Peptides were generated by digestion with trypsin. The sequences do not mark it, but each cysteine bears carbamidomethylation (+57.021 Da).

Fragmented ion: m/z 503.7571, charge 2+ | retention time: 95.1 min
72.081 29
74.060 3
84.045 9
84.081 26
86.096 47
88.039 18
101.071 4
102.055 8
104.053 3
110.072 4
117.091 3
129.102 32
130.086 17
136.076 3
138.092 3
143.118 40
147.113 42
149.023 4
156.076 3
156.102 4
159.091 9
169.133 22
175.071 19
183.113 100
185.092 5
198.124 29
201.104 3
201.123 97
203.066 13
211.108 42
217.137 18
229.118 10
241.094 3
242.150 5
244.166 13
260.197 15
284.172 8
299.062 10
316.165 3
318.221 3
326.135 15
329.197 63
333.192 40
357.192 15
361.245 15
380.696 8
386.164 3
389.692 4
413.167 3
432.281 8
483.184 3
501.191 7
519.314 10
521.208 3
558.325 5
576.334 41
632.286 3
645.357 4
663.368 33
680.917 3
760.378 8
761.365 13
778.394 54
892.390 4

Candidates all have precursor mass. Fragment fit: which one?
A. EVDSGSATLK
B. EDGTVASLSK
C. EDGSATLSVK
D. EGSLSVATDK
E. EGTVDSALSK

(A)
Matched ions (b and y): 9 for A, 1 for B, 1 for C, 1 for D and 1 for E.

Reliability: 99%
Annotation:
a(2): 201.12
y(8): 778.39
imm L/I: 86.10
b(2)-H2O: 211.11
y(1): 147.11
y(6): 576.33
y(7): 663.37
y(1)-H2O: 129.10
imm V: 72.08
imm K-NH3: 84.08
internal DS-CO: 175.07
imm D: 88.04
y(1)-NH3: 130.09
y(3): 361.25
y(2): 260.20
b(3)-H2O: 326.14
y(8)-NH3: 761.37
internal DS: 203.07
b(2): 229.12
y(5): 519.31
imm E-H2O: 84.05
y(8)-H2O: 760.38
y(8)-H2O²⁺: 380.70
y(4): 432.28
a(1): 102.06
y(6)-H2O: 558.33
y(7)-H2O: 645.36
b(4)-H2O: 413.17
imm T: 74.06